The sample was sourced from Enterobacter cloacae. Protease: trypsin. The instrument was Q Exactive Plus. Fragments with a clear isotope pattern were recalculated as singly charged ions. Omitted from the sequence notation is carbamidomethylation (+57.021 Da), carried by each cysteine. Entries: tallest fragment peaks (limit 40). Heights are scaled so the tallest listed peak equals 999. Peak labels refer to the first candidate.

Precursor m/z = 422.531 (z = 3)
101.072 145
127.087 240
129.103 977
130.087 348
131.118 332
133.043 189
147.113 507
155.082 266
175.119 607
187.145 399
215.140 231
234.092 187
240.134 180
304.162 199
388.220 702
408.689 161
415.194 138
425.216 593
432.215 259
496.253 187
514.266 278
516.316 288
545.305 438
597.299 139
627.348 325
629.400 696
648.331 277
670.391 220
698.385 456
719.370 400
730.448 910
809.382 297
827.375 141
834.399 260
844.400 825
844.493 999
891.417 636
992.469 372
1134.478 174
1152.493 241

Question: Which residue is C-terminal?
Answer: Lysine (K)

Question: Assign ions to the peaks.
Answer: {"147.113": "y1+", "648.331": "y5+", "719.370": "y6+", "834.399": "y7+", "891.417": "y8+", "992.469": "y9+", "1152.493": "y10+", "129.103": "y1-H2O+", "130.087": "y1-NH3+", "1134.478": "y10-H2O+", "133.043": "imm(C(cam))"}

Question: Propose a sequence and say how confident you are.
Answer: LCTGDATDREK
Est. probability: 0.99

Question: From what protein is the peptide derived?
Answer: Uronate isomerase (uxaC, A0A330GE31), residues 74 to 84 (not unique: other genes encoding it, 1).